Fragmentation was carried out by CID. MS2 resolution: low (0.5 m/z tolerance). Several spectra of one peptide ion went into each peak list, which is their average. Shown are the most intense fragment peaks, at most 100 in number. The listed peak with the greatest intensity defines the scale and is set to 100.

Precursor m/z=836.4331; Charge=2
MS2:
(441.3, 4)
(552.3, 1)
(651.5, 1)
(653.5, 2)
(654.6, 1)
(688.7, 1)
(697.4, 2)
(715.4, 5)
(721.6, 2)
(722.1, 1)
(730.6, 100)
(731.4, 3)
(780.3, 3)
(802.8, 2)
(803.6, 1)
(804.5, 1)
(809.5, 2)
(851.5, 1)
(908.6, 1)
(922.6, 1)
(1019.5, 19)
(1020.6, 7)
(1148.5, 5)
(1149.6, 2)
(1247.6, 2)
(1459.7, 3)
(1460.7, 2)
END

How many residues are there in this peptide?
Number of residues: 16.

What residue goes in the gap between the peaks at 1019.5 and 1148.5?
It works out to 129.0, which fits glutamate (E) (residue mass 129.0).

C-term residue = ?
K, that is, lysine.

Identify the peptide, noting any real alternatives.
IVPDVEPAAEVSGNFK
Match probability: 0.99

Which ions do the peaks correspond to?
y_14 2+ (730.6) | y_10 (1019.5) | y_10 iso1 (1020.6) | y_11 (1148.5) | y_7 (780.3) | y_14 (1459.7) | y_14-H2O 2+ (721.6) | y_11 iso1 (1149.6) | y_14 iso1 (1460.7) | y_5 (552.3)

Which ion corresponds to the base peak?
That peak, m/z 730.6, is y_14 2+: the last 14 residues (PDVEPAAEVSGNFK), charge 2+.

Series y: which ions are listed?
y5, y7, y10, y11 and y14.